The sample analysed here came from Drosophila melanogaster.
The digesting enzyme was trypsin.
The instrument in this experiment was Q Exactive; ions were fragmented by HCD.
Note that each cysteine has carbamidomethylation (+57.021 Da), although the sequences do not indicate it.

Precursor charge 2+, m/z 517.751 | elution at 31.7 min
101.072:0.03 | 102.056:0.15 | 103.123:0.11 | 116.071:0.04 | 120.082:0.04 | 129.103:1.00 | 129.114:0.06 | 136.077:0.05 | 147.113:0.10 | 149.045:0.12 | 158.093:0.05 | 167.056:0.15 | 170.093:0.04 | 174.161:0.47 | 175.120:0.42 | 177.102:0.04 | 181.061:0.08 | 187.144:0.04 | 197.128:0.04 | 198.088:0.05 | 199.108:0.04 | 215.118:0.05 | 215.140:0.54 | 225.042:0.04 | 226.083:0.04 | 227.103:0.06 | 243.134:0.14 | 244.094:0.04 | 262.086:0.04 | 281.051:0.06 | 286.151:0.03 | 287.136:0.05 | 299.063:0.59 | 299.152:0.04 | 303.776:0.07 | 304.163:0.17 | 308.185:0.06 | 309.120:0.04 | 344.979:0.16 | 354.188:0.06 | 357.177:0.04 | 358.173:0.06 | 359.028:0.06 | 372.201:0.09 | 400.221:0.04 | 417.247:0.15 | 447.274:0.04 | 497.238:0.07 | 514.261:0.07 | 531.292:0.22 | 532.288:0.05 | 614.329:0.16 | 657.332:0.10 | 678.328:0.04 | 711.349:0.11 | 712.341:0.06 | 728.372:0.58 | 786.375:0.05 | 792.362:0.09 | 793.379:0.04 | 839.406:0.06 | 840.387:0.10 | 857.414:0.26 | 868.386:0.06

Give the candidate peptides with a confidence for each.
LENM(ox)NLER, 99%

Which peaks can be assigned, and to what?
175.12 y1, 304.16 y2, 417.25 y3, 531.29 y4, 678.33 y5, 792.36 y6, 243.13 b2, 357.18 b3, 158.09 y1-NH3, 286.15 y2-H2O, 287.14 y2-NH3, 400.22 y3-NH3, 514.26 y4-NH3, 614.33 y5-CH4SO, 728.37 y6-CH4SO, 857.41 y7-CH4SO, 215.14 a2, 102.06 immonium E, 129.11 immonium R

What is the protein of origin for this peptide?
Vitellogenin-1 (Yp1, P02843), residues 58 to 65.